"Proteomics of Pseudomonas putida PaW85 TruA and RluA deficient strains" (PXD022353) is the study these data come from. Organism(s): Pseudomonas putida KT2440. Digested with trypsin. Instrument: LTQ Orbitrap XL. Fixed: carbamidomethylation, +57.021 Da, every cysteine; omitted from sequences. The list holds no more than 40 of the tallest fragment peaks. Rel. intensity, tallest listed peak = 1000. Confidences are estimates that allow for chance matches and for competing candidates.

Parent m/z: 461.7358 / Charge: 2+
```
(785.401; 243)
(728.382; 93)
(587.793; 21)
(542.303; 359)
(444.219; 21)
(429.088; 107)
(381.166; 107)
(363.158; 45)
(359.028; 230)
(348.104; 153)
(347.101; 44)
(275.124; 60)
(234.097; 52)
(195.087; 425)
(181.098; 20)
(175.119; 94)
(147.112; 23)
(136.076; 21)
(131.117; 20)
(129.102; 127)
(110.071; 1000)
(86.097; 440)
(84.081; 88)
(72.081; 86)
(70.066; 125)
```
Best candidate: HGWPGNVR (confidence 99%)
Modified residues: none; Chemical formula: C41H59N15O10; Theoretical neutral mass: 921.4569 Da; Error: +0.1 ppm; Bond coverage: 4 of 7; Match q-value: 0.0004
Peaks accounted for:
- 175.119: y1
- 542.303: y5
- 728.382: y6
- 785.401: y7
- 195.087: b2
- 381.166: b3
- 363.158: b3-H2O
- 70.066: immonium P
- 72.081: immonium V
- 110.071: immonium H